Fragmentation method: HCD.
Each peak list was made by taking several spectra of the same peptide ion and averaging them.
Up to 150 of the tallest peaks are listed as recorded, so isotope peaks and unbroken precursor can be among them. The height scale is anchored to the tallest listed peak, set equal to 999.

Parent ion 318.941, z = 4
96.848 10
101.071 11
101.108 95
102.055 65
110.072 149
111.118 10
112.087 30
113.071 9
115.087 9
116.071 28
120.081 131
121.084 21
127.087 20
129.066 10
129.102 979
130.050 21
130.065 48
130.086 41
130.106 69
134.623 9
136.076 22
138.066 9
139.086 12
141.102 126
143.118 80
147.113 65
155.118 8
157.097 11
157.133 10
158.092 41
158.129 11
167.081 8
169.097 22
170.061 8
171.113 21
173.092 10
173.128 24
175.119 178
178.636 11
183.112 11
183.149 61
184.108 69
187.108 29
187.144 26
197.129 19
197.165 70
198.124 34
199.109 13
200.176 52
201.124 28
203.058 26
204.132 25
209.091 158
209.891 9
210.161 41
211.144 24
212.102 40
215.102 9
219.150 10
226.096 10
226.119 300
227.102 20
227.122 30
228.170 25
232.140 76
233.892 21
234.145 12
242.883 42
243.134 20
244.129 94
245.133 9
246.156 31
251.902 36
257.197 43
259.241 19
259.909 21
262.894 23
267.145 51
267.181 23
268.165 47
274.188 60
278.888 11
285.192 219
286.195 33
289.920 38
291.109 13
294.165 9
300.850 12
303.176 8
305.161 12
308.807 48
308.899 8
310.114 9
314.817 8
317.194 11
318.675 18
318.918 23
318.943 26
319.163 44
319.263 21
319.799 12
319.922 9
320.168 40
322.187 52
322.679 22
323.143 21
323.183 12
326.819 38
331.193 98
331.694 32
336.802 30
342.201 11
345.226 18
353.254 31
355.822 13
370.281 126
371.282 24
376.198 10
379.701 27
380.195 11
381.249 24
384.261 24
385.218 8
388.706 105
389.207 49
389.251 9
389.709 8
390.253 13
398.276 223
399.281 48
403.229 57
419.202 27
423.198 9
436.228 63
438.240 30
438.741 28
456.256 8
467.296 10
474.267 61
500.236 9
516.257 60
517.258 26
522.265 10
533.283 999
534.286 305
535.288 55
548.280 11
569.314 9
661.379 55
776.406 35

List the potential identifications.
#1 KVGLVDKPNFR (near certain, 99%)

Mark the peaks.
m/z 175.119: y1
m/z 322.187: y2
m/z 436.228: y3
m/z 533.283: y4
m/z 267.145: y4++
m/z 661.379: y5
m/z 331.193: y5++
m/z 776.406: y6
m/z 388.706: y6++
m/z 438.240: y7++
m/z 228.170: b2
m/z 285.192: b3
m/z 398.276: b4
m/z 158.092: y1-NH3
m/z 305.161: y2-NH3
m/z 419.202: y3-NH3
m/z 516.257: y4-NH3
m/z 322.679: y5-NH3++
m/z 379.701: y6-H2O++
m/z 380.195: y6-NH3++
m/z 210.161: b2-H2O
m/z 211.144: b2-NH3
m/z 267.181: b3-H2O
m/z 268.165: b3-NH3
m/z 381.249: b4-NH3
m/z 101.108: a1
m/z 200.176: a2
m/z 257.197: a3
m/z 370.281: a4
m/z 318.943: p++++
m/z 129.102: internal-VG-CO
m/z 143.118: internal-GL-CO
m/z 157.097: internal-VG
m/z 171.113: internal-GL
m/z 184.108: internal-PN-CO
m/z 187.108: internal-VD-CO
m/z 212.102: internal-PN
m/z 215.102: internal-VD
m/z 244.129: internal-DK
m/z 112.087: imm(R-NH3)
m/z 120.081: imm(F)
m/z 121.084: imm(F) 13C
m/z 245.133: internal-DK 13C
m/z 286.195: b3 13C
m/z 323.183: y5-NH3++ 13C
m/z 331.694: y5++ 13C
m/z 371.282: a4 13C
m/z 389.207: y6++ 13C
m/z 389.709: y6++ 13C2
m/z 399.281: b4 13C
m/z 438.741: y7++ 13C
m/z 517.258: y4-NH3 13C
m/z 534.286: y4 13C
m/z 535.288: y4 13C2

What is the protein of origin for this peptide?
Undecaprenyl-phosphate alpha-N-acetylglucosaminyl 1-phosphate transferase (wecA, P0AC78), residues 30 to 40.

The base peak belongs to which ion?
m/z 533.283 is assigned as y4, that is, the last 4 residues (PNFR), charge 1+.